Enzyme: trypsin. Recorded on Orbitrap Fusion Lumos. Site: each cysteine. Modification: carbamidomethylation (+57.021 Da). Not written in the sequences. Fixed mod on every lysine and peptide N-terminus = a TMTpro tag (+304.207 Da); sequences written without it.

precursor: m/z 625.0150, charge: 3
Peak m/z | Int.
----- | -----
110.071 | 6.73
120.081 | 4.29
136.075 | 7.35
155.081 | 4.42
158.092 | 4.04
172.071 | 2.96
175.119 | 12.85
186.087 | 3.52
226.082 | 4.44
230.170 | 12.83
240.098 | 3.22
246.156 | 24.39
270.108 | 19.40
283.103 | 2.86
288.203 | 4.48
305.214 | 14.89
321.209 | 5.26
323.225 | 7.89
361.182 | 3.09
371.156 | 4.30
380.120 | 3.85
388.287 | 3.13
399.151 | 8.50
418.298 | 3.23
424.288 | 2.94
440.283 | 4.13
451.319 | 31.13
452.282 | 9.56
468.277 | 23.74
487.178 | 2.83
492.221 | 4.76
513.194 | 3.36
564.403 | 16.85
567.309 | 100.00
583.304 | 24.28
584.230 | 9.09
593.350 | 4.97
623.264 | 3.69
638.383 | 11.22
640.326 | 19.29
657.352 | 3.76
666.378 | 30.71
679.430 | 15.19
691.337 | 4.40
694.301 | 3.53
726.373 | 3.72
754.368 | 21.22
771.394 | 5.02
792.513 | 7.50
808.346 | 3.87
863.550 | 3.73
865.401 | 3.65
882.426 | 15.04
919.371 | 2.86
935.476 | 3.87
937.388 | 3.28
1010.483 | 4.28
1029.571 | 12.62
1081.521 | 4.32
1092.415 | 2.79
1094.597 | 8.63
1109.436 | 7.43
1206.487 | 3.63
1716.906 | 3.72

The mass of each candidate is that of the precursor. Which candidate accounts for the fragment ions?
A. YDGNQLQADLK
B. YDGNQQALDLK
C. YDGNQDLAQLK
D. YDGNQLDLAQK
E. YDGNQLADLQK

B: YDGNQQALDLK. Match counts for b and y ions: 8 for A, 12 for B, 7 for C, 6 for D and 6 for E.

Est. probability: 99%
Marked peaks:
| m/z | ion |
|---|---|
| 451.319 | y1+ |
| 583.304 | b2+ |
| 468.277 | b1+ |
| 754.368 | b4+ |
| 640.326 | b3+ |
| 564.403 | y2+ |
| 679.430 | y3+ |
| 882.426 | b5+ |
| 305.214 | whole tag |
| 792.513 | y4+ |
| 136.075 | immonium Y |
| 1081.521 | b7+ |
| 1010.483 | b6+ |
| 440.283 | a1+ |
| 863.550 | y5+ |
| 726.373 | a4+ |
| 865.401 | b5-NH3+ |